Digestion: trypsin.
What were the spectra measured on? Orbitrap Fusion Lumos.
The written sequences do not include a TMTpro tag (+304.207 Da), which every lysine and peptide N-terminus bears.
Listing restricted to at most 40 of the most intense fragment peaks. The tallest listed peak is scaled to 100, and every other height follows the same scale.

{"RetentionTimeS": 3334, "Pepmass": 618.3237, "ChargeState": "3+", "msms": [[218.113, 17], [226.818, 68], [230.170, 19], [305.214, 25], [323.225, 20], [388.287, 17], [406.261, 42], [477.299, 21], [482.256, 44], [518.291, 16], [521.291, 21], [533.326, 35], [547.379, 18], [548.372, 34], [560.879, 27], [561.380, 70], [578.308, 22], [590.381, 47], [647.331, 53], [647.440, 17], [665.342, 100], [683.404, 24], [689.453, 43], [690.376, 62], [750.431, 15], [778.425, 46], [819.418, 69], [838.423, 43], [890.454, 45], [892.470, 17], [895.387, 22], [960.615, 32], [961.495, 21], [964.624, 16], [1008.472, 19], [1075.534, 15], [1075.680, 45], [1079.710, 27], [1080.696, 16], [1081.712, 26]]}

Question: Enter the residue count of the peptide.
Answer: Peptide length = 15 residues.

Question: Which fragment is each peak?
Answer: 665.342: b4, 819.418: y7, 690.376: y6, 647.331: b4-H2O, 778.425: b5, 890.454: y8, 406.261: b1, 305.214: cleaved tag, 578.308: b3, 961.495: y9, 521.291: b2, 892.470: b6, 518.291: y4, 1075.534: y10, 750.431: a5

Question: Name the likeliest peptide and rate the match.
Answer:
* TN(+0.98)GSLNAAEATETLR	0.98

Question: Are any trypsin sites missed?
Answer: Missed cleavages: none.

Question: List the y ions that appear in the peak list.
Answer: y4, y6, y7, y8, y9 and y10.

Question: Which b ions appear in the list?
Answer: b1, b2, b3, b4, b5 and b6.

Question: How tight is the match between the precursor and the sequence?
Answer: The calculated m/z is 618.3239, so the error is -0.3 ppm.